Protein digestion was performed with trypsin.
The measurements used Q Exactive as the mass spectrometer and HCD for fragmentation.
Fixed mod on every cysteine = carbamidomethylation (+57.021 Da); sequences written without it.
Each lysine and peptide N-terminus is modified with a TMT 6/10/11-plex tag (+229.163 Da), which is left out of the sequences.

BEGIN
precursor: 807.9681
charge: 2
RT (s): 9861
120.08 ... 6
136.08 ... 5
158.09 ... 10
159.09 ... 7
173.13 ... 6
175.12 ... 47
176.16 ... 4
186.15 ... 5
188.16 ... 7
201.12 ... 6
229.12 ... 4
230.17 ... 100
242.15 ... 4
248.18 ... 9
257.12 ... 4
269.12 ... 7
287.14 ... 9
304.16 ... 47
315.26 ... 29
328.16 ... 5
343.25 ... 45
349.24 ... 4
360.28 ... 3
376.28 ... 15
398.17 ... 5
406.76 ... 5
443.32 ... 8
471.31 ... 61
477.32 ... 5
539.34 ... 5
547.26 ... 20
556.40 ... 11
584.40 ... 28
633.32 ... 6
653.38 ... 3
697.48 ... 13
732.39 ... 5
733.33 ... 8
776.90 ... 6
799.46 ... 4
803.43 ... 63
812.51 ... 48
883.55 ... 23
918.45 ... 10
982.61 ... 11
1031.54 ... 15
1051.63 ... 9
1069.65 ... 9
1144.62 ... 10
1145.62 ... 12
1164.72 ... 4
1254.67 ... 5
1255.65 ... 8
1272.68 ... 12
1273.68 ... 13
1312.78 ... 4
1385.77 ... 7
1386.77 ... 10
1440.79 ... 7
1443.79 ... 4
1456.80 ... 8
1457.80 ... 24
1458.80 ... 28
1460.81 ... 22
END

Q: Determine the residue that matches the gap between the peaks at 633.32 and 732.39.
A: They sit 99.07 apart, and that matches valine (V) (residue mass 99.07).

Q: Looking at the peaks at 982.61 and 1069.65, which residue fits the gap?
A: The difference is 87.04, which corresponds to serine (S), residue mass 87.03.

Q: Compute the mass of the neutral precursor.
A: Taking the proton mass 1.00728 off the m/z and then multiplying by 2 gives 1613.922 Da.

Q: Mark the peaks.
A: 175.12 y1 +R, 304.16 y2 +E, 633.32 y5 +SLE, 732.39 y6 +V, 803.43 y7 +A, 918.45 y8 +D, 1031.54 y9 +L, 1144.62 y10 +I, 1272.68 y11 +Q, 343.25 b1 +L, 471.31 b2 +Q, 584.40 b3 +I, 697.48 b4 +L, 812.51 b5 +D, 883.55 b6 +A, 982.61 b7 +V, 1069.65 b8 +S, 158.09 y1-NH3, 287.14 y2-NH3, 1254.67 y11-H2O, 1255.65 y11-NH3, 1051.63 b8-H2O, 1164.72 b9-H2O, 315.26 a1, 443.32 a2, 556.40 a3, 799.46 precursor-NH3 2+, 173.13 internal-SL-CO, 201.12 internal-SL, 229.12 internal-LD, 242.15 internal-QI, 230.17 tag ion, 1145.62 y10 isotope, 1273.68 y11 isotope

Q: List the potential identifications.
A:
- LQILDAVSLEER | very strong

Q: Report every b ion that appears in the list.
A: b1, b2, b3, b4, b5, b6, b7 and b8.

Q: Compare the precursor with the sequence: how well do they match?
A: A theoretical m/z of 807.9668 puts the error at +1.6 ppm.